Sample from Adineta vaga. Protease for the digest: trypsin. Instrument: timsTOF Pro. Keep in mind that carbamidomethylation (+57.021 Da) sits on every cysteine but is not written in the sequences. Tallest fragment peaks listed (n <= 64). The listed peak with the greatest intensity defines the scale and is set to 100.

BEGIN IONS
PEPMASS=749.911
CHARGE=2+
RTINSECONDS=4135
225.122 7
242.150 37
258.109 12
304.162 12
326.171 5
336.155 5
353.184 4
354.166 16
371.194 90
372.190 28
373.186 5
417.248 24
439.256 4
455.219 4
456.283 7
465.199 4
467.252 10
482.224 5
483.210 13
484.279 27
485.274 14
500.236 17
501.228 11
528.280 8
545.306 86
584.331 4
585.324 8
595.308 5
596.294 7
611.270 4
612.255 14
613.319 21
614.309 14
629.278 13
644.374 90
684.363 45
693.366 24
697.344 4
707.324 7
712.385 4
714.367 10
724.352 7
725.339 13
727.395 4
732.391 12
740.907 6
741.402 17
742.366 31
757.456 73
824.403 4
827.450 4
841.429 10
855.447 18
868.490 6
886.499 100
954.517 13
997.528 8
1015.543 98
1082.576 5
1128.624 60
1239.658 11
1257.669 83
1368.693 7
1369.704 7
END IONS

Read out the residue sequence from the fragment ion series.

For precursor m/z 749.911 and charge 2+: neutral mass 1497.807 Da.

Stepping through the y ions from the C-terminus, beginning from water plus a proton (19.018):
y2 304.162: +285.144 = a gap that may be E + R, or V + W (this step gives no order)
y3 417.248: +113.086 = L/I
y4 545.306: +128.058 = Q
y5 644.374: +99.068 = V
y6 757.456: +113.082 = L/I
y7 886.499: +129.043 = E
y8 1015.543: +129.044 = E
y9 1128.624: +113.081 = L/I
y10 1257.669: +129.045 = E
From the final y ion to the whole peptide (MH+): 241.15 = a gap that may be L/I + Q (this step gives no order)

Reading from the N-terminal end, the b series starts at a proton (1.007):
b2 242.150: +241.143 = a gap that may be L/I + Q (this step gives no order)
b3 371.194: +129.044 = E
b4 484.279: +113.085 = L/I
b5 613.319: +129.040 = E
b6 742.366: +129.047 = E
b7 855.447: +113.081 = L/I
b8 954.517: +99.070 = V
b9 1082.576: +128.059 = Q
Last b -> MH+ - H2O (whole peptide): 398.23 = an unresolved gap

Combined: <241.143>ELEELVQL<285.144>. These steps give only the mass of each gap. Leu and Ile weigh the same, so both are written L.

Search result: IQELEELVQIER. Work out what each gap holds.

Gap 241.143 -> IQ (241.143)
Gap 285.144 -> ER (285.144)
Its calculated mass is 1497.804 Da, and the precursor gives 1497.807.

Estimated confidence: firm
Ion assignments:
886.499	y7
1015.543	y8
644.374	y5
371.194	b3
545.306	y4
1257.669	y10
757.456	y6
1128.624	y9
684.363	y11-H2O++
242.150	b2
742.366	b6
484.279	b4
693.366	y11++
417.248	y3
613.319	b5
855.447	b7
500.236	internal QELE
741.402	precursor-NH3++
354.166	b3-NH3
725.339	b6-NH3
954.517	b8
304.162	y2
258.109	internal QE
1239.658	y10-H2O
467.252	b4-NH3
714.367	a6
997.528	y8-H2O
528.280	y4-NH3
585.324	a5
456.283	a4
1369.704	y11-NH3 isotope
225.122	b2-NH3
724.352	b6-H2O
596.294	b5-NH3
1368.693	y11-NH3
868.490	y7-H2O
740.907	precursor-H2O++
1082.576	b9
595.308	b5-H2O
827.450	a7
353.184	b3-H2O